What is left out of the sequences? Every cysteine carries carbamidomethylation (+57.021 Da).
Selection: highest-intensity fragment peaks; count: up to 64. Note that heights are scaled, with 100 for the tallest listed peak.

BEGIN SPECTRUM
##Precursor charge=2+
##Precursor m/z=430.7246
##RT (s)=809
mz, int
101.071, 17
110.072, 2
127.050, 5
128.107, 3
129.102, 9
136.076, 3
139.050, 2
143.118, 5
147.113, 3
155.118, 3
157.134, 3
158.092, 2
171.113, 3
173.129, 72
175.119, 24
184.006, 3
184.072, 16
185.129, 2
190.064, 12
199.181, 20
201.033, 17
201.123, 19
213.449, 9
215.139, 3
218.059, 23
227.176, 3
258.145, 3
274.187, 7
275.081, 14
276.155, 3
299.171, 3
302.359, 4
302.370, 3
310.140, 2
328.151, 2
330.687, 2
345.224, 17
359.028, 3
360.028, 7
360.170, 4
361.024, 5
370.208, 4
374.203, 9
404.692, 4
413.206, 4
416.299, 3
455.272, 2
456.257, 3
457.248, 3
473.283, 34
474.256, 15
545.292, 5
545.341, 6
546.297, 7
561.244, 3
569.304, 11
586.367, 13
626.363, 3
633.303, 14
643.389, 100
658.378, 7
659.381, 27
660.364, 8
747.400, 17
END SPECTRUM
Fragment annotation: 175.12 y1, 274.19 y2, 345.22 y3, 473.28 y4, 586.37 y5, 643.39 y6, 218.06 b2, 275.08 b3, 158.09 y1-NH3, 455.27 y4-H2O, 456.26 y4-NH3, 626.36 y6-NH3, 190.06 a2, 299.17 internal GLQ, 370.21 internal GLQA, 101.07 Q immonium
Top hit: GCGLQAVR 99%
Modified residues: only the fixed ones

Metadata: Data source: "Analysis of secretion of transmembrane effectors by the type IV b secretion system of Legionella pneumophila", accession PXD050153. The sample originates from Legionella pneumophila. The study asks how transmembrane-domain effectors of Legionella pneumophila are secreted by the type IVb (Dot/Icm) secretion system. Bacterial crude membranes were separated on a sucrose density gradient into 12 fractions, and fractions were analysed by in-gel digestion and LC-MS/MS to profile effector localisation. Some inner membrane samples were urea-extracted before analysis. Digestion: trypsin. Instrument: Q Exactive, HCD.